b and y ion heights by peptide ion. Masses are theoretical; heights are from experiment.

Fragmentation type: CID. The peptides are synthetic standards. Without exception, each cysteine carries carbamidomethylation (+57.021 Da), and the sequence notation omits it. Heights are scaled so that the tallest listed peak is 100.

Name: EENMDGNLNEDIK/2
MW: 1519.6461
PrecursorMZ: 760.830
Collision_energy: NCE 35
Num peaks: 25
259.092 3 b2
260.197 10 y2
366.200 1 y6(2+)
373.135 10 b3
375.224 19 y3
504.176 35 b4
504.266 35 y4
574.766 16 y10(2+)
618.309 58 y5
619.203 33 b5
631.788 42 y11(2+)
676.224 10 b6
696.309 30 y12(2+)
731.393 48 y6
790.267 7 b7
845.436 26 y7
902.458 69 y8
903.351 36 b8
1017.394 100 b9
1017.485 100 y9
1146.437 12 b10
1148.525 15 y10
1261.464 15 b11
1262.568 19 y11
1374.548 14 b12

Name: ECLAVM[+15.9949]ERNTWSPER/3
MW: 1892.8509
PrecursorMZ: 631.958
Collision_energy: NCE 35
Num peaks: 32
201.111 1 y3(2+)
290.081 4 b2
304.162 1 y2
337.666 4 y5(2+)
388.190 3 y6(2+)
401.214 9 y3
403.165 3 b3
445.212 1 y7(2+)
474.202 3 b4
488.246 33 y4
503.228 2 b8(2+)
523.262 7 y8(2+)
560.250 4 b9(2+)
573.270 4 b5
587.784 19 y9(2+)
610.774 12 b10(2+)
661.301 100 y10(2+)
674.326 24 y5
703.813 3 b11(2+)
710.836 79 y11(2+)
746.354 78 y12(2+)
747.329 8 b12(2+)
775.373 4 y6
795.856 1 b13(2+)
802.896 56 y13(2+)
849.348 2 b7
860.377 2 b14(2+)
882.911 1 y14(2+)
889.416 4 y7
1045.517 1 y8
1174.560 1 y9
1220.540 1 b10

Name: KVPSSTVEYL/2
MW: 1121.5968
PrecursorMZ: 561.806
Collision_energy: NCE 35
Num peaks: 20
228.171 22 b2
250.147 1 b5(2+)
295.165 45 y2
325.223 1 b3
350.205 1 b7(2+)
412.255 4 b4
414.727 6 b8(2+)
424.208 10 y3
496.258 100 b9(2+)
499.287 6 b5
523.276 5 y4
600.335 6 b6
624.324 4 y5
699.404 32 b7
711.356 3 y6
798.388 4 y7
828.446 93 b8
895.441 83 y8
991.509 54 b9
994.509 2 y9

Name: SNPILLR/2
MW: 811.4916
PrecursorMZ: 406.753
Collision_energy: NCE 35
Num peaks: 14
175.119 2 y1
202.082 38 b2
257.689 1 y4(2+)
288.203 4 y2
299.135 1 b3
306.216 100 y5(2+)
363.237 1 y6(2+)
401.287 6 y3
412.219 1 b4
514.371 3 y4
525.303 2 b5
611.424 93 y5
638.387 1 b6
725.467 1 y6

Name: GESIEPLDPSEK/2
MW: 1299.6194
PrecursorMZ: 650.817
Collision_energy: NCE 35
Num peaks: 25
187.071 1 b2
274.103 3 b3
276.155 1 y2
363.187 1 y3
387.187 4 b4
393.206 2 y7(2+)
457.727 3 y8(2+)
460.240 27 y4
514.269 4 y9(2+)
516.230 19 b5
557.785 11 y10(2+)
575.267 7 y5
613.283 3 b6
622.306 4 y11(2+)
688.351 2 y6
726.367 4 b7
785.404 100 y7
841.394 21 b8
914.447 40 y8
938.447 1 b9
1025.479 1 b10
1027.531 5 y9
1114.563 4 y10
1154.521 3 b11
1243.605 1 y11

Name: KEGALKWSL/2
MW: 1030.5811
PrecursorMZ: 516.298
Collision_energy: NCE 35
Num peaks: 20
219.134 30 y2
258.145 14 b2
267.158 1 y4(2+)
314.195 1 b6(2+)
315.166 4 b3
359.218 1 y6(2+)
386.203 8 b4
405.213 30 y3
407.235 23 b7(2+)
450.751 58 b8(2+)
452.250 4 y8(2+)
499.287 50 b5
533.308 28 y4
627.382 65 b6
646.392 19 y5
717.429 5 y6
774.451 83 y7
813.462 35 b7
900.494 4 b8
903.493 100 y8

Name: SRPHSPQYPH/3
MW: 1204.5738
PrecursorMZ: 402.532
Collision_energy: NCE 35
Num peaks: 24
156.077 26 y1
239.630 27 b4(2+)
244.140 4 b2
253.130 9 y2
272.629 4 y4(2+)
283.146 90 b5(2+)
321.156 100 y5(2+)
331.672 3 b6(2+)
364.672 43 y6(2+)
395.701 5 b7(2+)
416.193 9 y3
433.201 1 y7(2+)
477.233 23 b8(2+)
478.252 63 b4
481.728 4 y8(2+)
525.759 22 b9(2+)
544.251 7 y4
565.284 44 b5
641.304 51 y5
662.337 1 b6
728.336 4 y6
790.395 1 b7
865.395 1 y7
953.459 2 b8